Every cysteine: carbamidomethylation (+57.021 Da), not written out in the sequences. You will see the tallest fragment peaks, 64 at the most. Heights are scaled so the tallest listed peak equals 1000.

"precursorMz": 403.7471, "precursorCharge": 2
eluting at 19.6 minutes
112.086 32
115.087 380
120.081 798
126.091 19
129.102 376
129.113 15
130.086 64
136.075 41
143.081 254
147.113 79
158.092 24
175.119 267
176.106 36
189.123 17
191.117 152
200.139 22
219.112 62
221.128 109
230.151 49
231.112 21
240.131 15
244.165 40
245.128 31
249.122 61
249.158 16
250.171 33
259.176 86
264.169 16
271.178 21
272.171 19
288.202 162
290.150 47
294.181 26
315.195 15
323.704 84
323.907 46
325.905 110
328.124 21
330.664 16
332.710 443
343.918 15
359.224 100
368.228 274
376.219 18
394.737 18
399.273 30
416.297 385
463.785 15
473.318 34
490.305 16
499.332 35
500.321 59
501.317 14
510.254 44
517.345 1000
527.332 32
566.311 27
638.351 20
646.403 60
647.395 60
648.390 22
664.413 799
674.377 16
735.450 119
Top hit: AAFTKLR (0.99)
PTMs: none; Monoisotopic mass: 805.4810 Da; Error: -1.7 ppm; Intensity explained: 82%; Cleavages seen: 6 of 6; Precursor neutral mass: 805.480 Da
Matched peaks:
112.086 32 <R-NH3 immonium>
115.087 380 <a2>
120.081 798 <F immonium>
126.091 19 <unknown>
129.102 376 <unknown>
129.113 15 <R immonium>
130.086 64 <unknown>
136.075 41 <unknown>
143.081 254 <b2>
147.113 79 <unknown>
158.092 24 <y1-NH3>
175.119 267 <y1>
176.106 36 <unknown>
189.123 17 <unknown>
191.117 152 <int AF-CO>
200.139 22 <unknown>
219.112 62 <int AF>
221.128 109 <int FT-CO>
230.151 49 <int TK>
231.112 21 <int FT-H2O>
240.131 15 <unknown>
244.165 40 <unknown>
245.128 31 <unknown>
249.122 61 <int FT>
249.158 16 <unknown>
250.171 33 <y4-H2O++>
259.176 86 <y4++>
264.169 16 <unknown>
271.178 21 <y2-NH3>
272.171 19 <unknown>
288.202 162 <y2>
290.150 47 <b3>
294.181 26 <unknown>
315.195 15 <unknown>
323.704 84 <y5-H2O++>
323.907 46 <unknown>
325.905 110 <unknown>
328.124 21 <unknown>
330.664 16 <unknown>
332.710 443 <y5++>
343.918 15 <unknown>
359.224 100 <y6-H2O++>
368.228 274 <y6++>
376.219 18 <unknown>
394.737 18 <precursor-H2O++>
399.273 30 <y3-NH3>
416.297 385 <y3>
463.785 15 <unknown>
473.318 34 <unknown>
490.305 16 <int FTKL>
499.332 35 <y4-H2O>
500.321 59 <y4-NH3>
501.317 14 <unknown>
510.254 44 <unknown>
517.345 1000 <y4>
527.332 32 <unknown>
566.311 27 <unknown>
638.351 20 <unknown>
646.403 60 <y5-H2O>
647.395 60 <unknown>
648.390 22 <unknown>
664.413 799 <y5>
674.377 16 <unknown>
735.450 119 <y6>

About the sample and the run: Conditions of this sample: run type: standard. Fragmentation technique: HCD. These are synthetic peptides, not a digest.